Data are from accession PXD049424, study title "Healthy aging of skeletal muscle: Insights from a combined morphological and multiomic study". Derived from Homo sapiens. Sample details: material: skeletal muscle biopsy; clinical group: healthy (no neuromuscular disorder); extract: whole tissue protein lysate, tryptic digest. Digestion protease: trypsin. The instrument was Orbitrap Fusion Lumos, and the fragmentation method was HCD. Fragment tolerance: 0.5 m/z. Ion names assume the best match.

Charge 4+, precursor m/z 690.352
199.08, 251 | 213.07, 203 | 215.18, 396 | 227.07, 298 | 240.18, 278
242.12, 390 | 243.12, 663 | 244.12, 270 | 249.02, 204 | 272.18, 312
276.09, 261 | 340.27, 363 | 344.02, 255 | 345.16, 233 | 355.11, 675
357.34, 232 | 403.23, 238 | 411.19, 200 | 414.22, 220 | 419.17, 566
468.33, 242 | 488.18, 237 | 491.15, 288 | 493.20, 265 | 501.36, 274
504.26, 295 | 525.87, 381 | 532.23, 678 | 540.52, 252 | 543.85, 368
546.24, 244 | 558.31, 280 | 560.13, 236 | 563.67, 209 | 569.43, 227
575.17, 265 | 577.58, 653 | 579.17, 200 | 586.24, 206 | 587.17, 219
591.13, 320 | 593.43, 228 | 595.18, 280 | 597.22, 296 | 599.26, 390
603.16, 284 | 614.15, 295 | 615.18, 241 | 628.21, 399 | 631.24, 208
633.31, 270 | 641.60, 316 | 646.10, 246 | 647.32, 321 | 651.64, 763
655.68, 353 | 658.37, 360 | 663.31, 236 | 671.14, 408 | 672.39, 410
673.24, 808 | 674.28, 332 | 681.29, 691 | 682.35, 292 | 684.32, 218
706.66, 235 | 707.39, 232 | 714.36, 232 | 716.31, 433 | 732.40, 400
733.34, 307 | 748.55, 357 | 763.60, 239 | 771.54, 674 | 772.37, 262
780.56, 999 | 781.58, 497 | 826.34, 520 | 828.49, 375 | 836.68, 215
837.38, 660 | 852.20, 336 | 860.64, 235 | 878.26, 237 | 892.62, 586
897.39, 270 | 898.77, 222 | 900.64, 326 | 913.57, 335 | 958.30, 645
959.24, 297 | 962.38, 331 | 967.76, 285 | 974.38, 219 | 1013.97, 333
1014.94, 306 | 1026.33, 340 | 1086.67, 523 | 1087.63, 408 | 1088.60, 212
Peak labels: nothing assigned
Putative peptide: not identified